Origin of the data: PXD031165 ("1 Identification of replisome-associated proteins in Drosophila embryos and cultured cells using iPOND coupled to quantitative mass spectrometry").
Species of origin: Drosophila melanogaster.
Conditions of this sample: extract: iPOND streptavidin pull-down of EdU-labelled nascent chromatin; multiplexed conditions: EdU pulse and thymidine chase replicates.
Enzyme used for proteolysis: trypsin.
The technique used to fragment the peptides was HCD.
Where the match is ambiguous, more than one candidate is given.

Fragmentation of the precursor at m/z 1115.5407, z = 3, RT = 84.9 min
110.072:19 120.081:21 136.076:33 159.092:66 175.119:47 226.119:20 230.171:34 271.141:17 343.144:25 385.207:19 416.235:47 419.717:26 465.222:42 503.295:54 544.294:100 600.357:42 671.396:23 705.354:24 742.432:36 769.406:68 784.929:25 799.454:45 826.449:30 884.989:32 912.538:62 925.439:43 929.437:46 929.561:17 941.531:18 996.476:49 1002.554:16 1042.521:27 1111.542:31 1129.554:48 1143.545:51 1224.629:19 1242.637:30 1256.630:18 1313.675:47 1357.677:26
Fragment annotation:
b3: 544.294
b5: 769.406
imm W: 159.092
y4: 503.295
y10: 1143.545
y9: 996.476
b8: 1129.554
b10: 1313.675
y1: 175.119
b2: 416.235
b6: 929.437
y8: 925.439
intact tag: 230.171
imm Y: 136.076
b8-H2O: 1111.542
b9: 1242.637
b7: 1042.521
y12: 1357.677
y6: 705.354
imm F: 120.081
internal-QP: 226.119
b9-H2O: 1224.629
y11: 1256.630
Peptide matches:
1. [TMT6plex]-ADQPQC[Carbamidomethyl]LSLAWSTDGQTLFAGYSDNTIR (0.99)
PTMs: a TMT 6/10/11-plex tag on the N-terminus and carbamidomethylation on C6
Molecular formula: C142[13C]4H223N38[15N]O49S
Calculated monoisotopic mass: 3343.5982 Da
Error: +0.6 ppm
Share of listed intensity explained: 66%
Bonds covered: 16 of 27
Neutral mass: 3343.600 Da
Residues the ladder does not order: A1-D2, P4-Q5, W11-Q16, G21-Y22, S23-D24, N25-I27